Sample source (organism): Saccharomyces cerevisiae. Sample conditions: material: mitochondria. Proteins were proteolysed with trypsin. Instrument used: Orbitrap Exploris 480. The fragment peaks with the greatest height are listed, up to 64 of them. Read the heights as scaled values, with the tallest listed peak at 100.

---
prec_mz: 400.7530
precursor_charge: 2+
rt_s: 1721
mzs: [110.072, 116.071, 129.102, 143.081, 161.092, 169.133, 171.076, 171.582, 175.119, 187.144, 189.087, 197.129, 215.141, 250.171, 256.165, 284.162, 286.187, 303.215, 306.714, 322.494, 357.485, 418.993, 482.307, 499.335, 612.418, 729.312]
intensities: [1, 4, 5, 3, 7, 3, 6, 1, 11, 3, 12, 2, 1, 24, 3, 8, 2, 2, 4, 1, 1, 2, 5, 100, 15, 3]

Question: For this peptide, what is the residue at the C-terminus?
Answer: R = arginine.

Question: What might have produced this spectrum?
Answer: STIPVKR
Confidence: 95%
Other candidates: -

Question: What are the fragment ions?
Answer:
mz,ion
161.09,a2
169.13,int. PV-CO
171.08,b2-H2O
175.12,y1
189.09,b2
197.13,int. PV
250.17,y4++
284.16,b3-H2O
286.19,y2-NH3
303.22,y2
306.71,y5++
482.31,y4-NH3
499.34,y4
612.42,y5

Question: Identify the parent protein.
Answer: Mitochondrial escape protein 2 (YME2, P32843), residues 130 to 136.

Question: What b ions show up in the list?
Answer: b2.

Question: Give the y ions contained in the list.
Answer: y1, y2, y4 and y5.

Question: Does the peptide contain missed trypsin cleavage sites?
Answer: 1 (after K6).